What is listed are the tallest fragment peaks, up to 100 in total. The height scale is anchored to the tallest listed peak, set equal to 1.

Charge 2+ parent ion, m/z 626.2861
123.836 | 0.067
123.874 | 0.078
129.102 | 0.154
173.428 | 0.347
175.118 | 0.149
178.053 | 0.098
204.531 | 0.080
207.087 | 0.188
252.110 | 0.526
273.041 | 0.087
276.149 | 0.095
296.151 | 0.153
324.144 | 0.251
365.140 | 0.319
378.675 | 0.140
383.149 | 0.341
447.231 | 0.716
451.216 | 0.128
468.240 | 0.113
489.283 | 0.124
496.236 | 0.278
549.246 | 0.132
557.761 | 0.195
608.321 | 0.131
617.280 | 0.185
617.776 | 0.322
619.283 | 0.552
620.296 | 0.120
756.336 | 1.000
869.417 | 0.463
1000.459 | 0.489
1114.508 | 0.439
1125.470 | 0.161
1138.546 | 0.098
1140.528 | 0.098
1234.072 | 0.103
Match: HNMLHGDGTNR
Estimated probability: 0.99
Modified residues: none
Molecular formula: C49H78N20O17S
Calculated mass: 1250.5575 Da
Error: +0.2 ppm
Intensity explained: 71%
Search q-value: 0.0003
Protein match: Carnitine O-palmitoyltransferase 2, mitochondrial (CPT2, P23786)
Location: 340-350
Organism: Homo sapiens
Matched peaks:
ion	m/z
y7	756.336
y4	447.231
y6	619.283
b2	252.110
y9	1000.459
y8	869.417
y10	1114.508
b3	383.149
prec-NH3 2+	617.776
b3-H2O	365.140
b4	496.236
y10 2+	557.761
prec-H2O 2+	617.280
y1	175.118
y7 2+	378.675
y10-NH3 2+	549.246
a4	468.240

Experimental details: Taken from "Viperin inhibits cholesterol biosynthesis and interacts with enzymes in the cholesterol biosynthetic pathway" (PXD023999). The sample is from Homo sapiens. Experimental condition: strain: HEK293T; material: cells; genotype: 3x-FLAG-viperin overexpression; treatment: anti-FLAG pull-down; extract: anti-FLAG immunoprecipitation. The sample was digested using trypsin. Spectra were recorded on Orbitrap Fusion using HCD fragmentation.